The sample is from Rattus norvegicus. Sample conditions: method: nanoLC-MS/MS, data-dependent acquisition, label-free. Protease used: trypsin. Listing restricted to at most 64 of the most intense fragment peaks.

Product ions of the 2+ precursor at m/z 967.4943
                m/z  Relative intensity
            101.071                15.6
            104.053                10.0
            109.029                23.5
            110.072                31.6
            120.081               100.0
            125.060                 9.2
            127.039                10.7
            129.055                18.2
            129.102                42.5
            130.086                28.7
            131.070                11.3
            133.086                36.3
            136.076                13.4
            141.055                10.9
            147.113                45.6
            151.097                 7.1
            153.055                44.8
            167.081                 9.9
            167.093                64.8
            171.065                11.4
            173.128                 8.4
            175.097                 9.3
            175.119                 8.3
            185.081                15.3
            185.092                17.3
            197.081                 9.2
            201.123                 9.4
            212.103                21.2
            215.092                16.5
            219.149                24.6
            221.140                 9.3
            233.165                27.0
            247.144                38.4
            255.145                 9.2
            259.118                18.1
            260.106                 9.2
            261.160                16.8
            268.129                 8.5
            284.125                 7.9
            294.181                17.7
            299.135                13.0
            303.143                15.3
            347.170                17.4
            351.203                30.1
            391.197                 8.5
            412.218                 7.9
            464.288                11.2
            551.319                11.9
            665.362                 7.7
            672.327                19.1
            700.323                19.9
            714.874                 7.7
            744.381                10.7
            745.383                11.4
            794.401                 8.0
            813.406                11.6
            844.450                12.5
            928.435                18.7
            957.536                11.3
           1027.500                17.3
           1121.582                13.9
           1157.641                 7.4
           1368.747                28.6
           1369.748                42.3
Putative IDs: {"VFMQH[+57.0215]IDVLENSLGFK": "70%"}
Measured neutral mass: 1932.974 Da
Annotated peaks:
immonium F	120.081
y1	147.113
y1-H2O	129.102
b2	247.144
immonium H	110.072
y3	351.203
y1-NH3	130.086
a2	219.149
b5	700.323
a5	672.327
b7	928.435
y2	294.181
b8	1027.500
immonium Q	101.071
y10	1121.582
y5	551.319
b6	813.406
y4	464.288
immonium M	104.053
y7	794.401
y6	665.362
y12++	714.874